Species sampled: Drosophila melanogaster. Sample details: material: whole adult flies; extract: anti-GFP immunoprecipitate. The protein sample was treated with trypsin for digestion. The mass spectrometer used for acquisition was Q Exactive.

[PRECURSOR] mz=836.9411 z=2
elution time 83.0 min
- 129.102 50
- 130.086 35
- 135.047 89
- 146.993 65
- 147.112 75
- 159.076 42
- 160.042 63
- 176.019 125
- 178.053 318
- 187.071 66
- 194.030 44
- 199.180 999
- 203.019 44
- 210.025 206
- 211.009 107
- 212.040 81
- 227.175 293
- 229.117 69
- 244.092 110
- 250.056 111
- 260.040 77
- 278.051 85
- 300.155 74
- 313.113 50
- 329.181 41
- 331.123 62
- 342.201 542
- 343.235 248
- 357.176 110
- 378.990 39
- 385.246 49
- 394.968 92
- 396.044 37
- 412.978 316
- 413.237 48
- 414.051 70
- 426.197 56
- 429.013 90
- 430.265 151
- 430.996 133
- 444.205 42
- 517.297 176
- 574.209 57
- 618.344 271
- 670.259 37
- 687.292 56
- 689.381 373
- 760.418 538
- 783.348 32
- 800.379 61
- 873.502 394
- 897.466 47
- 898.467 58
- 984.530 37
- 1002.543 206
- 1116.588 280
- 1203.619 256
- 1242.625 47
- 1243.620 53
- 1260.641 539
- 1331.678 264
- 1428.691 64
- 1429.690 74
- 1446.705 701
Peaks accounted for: [(147.11, "y(1) +K"), (343.24, "y(3) +PV"), (430.27, "y(4) +S"), (517.30, "y(5) +S"), (618.34, "y(6) +T"), (689.38, "y(7) +A"), (760.42, "y(8) +A"), (873.50, "y(9) +L"), (1002.54, "y(10) +E"), (1116.59, "y(11) +N"), (1203.62, "y(12) +S"), (1260.64, "y(13) +G"), (1331.68, "y(14) +A"), (1446.71, "y(15) +D"), (227.18, "b(2) +LI"), (342.20, "b(3) +D"), (413.24, "b(4) +A"), (800.38, "b(8)"), (1243.62, "b(13)"), (129.10, "y(1)-18"), (130.09, "y(1)-17"), (984.53, "y(10)-18"), (1242.63, "y(13)-18"), (1428.69, "y(15)-18"), (1429.69, "y(15)-17"), (783.35, "b(8)-17"), (199.18, "a(2)"), (385.25, "a(4)"), (159.08, "internal DA-28"), (187.07, "internal DA"), (229.12, "internal ID"), (244.09, "internal NE"), (300.16, "internal IDA"), (313.11, "internal SNE-18"), (331.12, "internal SNE"), (357.18, "internal NEL"), (444.21, "internal SNEL")]
Suggested sequence: LIDAGSNELAATSSPVK (prob. 99%)
Elemental formula: C71H121N19O27; Matched intensity: 75%; Bonds covered: 14 of 16; Neutral mass: 1671.868 Da; Order taken from the database: P15-V16